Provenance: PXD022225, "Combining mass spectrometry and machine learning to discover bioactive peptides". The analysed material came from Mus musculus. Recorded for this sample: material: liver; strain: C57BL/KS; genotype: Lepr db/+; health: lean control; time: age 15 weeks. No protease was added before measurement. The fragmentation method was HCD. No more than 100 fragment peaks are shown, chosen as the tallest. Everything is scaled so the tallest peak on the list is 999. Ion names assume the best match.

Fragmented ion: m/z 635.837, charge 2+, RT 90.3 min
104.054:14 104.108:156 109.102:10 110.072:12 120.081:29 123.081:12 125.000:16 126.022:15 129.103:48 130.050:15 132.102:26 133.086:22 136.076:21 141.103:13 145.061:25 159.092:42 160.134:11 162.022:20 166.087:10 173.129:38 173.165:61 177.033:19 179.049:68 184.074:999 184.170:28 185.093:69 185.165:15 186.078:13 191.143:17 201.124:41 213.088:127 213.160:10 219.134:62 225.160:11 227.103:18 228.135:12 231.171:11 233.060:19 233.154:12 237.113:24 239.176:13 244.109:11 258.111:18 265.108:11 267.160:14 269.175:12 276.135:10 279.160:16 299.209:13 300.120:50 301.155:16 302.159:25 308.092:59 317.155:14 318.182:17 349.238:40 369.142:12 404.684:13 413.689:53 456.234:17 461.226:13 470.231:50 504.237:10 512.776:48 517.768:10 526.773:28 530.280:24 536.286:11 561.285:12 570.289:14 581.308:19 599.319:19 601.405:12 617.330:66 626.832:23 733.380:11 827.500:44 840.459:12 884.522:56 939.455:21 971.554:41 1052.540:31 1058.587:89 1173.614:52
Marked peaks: y1 at 132.102 | y2 at 219.134 | y5 at 601.405 | y7 at 827.500 | y8 at 884.522 | y9 at 971.554 | y10 at 1058.587 | y11 at 1173.614 | b2 at 213.088 | b3 at 300.120 | b8++ at 413.689 | b9 at 939.455 | b9++ at 470.231 | b10 at 1052.540 | b10++ at 526.773 | b11++ at 570.289 | y2-H2O at 201.124 | b4-H2O at 369.142 | b8-H2O++ at 404.684 | b9-H2O++ at 461.226 | b10-H2O++ at 517.768 | b11-H2O++ at 561.285 | a2 at 185.093 | prec-H2O++ at 626.832
Proposed peptide: PDSSGPERILSI
Confidence: 99%
Next best: none close
PTMs: none; Molecular formula: C54H91N15O20; Calculated mass: 1269.6565 Da; Intensity explained: 28%; Cleavages seen: 10 of 11; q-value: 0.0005; Protein: Heterogeneous nuclear ribonucleoprotein K (Hnrnpk, P61979); Position in protein: 79-90; Protein's organism: Mus musculus; Measured neutral mass: 1269.659 Da